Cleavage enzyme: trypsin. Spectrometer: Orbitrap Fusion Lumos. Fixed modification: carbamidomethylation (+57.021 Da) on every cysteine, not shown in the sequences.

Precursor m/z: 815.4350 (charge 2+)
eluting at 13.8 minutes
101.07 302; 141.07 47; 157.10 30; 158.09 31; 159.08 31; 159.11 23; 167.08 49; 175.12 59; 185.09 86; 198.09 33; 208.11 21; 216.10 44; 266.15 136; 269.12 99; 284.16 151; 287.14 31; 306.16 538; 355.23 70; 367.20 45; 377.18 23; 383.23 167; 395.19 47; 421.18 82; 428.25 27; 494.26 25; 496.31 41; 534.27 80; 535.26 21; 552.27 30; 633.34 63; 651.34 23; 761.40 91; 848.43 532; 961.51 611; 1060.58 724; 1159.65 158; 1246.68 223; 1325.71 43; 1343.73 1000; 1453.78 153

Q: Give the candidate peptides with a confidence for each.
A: ASQPSVVISQVIDMR
Reliability: 0.99

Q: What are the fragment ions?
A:
- Q immonium, 101.07
- b(2)-H2O, 141.07
- int(PS-CO), 157.10
- y(1)-NH3, 158.09
- b(2), 159.08
- int(PS-H2O), 167.08
- y(1), 175.12
- int(PS), 185.09
- int(SQ-H2O), 198.09
- int(SQ), 216.10
- int(PSV-H2O), 266.15
- b(3)-H2O, 269.12
- int(PSV), 284.16
- b(3), 287.14
- y(2), 306.16
- int(PSVV), 383.23
- y(3), 421.18
- int(VISQ), 428.25
- int(PSVVI), 496.31
- y(4), 534.27
- b(6)-H2O, 552.27
- y(5), 633.34
- b(7)-H2O, 651.34
- y(6), 761.40
- y(7), 848.43
- y(8), 961.51
- y(9), 1060.58
- y(10), 1159.65
- y(11), 1246.68
- y(12)-H2O, 1325.71
- y(12), 1343.73
- y(13)-H2O, 1453.78

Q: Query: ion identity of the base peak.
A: The ion y(12) accounts for m/z 1343.73: the last 12 residues (PSVVISQVIDMR), charge 1+.

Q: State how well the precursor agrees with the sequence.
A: The error is -0.1 ppm, given a calculated m/z of 815.4351.